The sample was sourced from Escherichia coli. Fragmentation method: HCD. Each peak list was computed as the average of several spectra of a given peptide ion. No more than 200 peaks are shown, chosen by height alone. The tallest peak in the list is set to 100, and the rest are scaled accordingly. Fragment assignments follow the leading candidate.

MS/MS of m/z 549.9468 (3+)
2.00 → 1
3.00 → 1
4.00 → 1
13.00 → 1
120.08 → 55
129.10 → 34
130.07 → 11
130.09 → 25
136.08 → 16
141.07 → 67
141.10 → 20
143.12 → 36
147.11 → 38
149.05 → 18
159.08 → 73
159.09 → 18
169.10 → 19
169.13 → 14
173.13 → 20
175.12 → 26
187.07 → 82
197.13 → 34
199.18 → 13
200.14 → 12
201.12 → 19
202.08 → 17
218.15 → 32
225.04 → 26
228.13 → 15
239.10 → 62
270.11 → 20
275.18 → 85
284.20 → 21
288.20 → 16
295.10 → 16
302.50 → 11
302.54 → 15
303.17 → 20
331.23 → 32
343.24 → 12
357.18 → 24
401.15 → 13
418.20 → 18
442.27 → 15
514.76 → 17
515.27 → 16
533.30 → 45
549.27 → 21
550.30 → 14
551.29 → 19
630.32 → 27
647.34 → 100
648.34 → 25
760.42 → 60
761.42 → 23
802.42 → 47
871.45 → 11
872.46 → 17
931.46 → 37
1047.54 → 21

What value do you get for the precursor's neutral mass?
The neutral mass is 1646.819 Da, from (m/z − 1.00728) × 3.

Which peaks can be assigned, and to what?
mz,ion
129.10,y1-H2O
130.09,y1-NH3
147.11,y1
159.08,a2
187.07,b2
200.14,y2-H2O
201.12,y2-NH3
202.08,internal NS
218.15,y2
228.13,internal LN
284.20,internal LGI
331.23,y3
357.18,b4
533.30,y5
630.32,y6-NH3
647.34,y6
648.34,y6 isotope
760.42,y7
761.42,y7 isotope
871.45,y8-H2O
1047.54,y10

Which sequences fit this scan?
GELGIMGTELNSDLAK
Conf.: firm, 99%

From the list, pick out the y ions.
y1, y2, y3, y5, y6, y7 and y10.

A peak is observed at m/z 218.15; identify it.
m/z 218.15 represents y2, namely the last 2 residues (AK), charge 1+.

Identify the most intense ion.
m/z 647.34 is identified as y6, representing the last 6 residues (NSDLAK), charge 1+.